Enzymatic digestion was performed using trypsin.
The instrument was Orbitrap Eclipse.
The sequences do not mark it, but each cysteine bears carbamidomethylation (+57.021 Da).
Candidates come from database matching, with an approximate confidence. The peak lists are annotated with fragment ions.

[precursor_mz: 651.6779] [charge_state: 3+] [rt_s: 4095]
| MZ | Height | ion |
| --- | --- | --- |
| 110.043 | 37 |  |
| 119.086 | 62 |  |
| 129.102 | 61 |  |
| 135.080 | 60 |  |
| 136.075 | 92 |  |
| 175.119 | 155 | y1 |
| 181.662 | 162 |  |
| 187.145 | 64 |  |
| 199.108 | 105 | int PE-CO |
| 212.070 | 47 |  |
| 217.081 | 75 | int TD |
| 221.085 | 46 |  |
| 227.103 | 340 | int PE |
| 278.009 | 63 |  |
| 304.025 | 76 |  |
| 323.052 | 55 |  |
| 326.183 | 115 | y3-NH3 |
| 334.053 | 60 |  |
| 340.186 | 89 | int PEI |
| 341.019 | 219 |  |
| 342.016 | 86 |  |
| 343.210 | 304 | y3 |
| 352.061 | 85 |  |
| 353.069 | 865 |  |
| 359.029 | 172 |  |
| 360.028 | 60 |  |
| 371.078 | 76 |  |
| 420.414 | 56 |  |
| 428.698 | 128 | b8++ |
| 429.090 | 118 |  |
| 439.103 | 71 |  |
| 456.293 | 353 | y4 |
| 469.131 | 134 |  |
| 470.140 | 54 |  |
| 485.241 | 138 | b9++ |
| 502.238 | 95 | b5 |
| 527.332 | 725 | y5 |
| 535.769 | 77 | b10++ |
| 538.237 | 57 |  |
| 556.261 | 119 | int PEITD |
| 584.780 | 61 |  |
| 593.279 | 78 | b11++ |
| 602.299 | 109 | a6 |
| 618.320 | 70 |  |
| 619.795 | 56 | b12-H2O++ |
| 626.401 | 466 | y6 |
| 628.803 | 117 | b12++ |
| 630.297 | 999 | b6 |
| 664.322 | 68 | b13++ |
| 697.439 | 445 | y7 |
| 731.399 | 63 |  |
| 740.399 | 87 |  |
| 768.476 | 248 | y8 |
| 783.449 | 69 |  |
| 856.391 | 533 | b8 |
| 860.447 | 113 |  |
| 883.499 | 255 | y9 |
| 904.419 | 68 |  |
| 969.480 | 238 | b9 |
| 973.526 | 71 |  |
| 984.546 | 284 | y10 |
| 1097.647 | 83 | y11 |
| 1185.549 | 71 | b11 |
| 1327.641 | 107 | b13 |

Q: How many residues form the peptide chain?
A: Length: 19 residues.

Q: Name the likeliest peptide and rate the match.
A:
1. RSSNGQPEITDAAVALPAR: near certain

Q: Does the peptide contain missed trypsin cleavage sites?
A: Missed cleavages: 1; C-terminal to R1.